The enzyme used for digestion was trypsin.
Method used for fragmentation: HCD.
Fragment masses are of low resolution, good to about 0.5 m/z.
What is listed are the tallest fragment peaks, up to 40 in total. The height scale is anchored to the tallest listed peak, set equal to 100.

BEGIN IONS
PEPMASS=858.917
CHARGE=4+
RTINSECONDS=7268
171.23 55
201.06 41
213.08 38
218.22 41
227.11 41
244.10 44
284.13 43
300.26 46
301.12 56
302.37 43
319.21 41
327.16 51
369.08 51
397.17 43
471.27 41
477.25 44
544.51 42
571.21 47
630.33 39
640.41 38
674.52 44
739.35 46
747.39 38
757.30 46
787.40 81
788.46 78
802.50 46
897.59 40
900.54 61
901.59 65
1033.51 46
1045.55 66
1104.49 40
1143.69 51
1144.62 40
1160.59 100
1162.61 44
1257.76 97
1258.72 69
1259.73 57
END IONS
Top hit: no confident match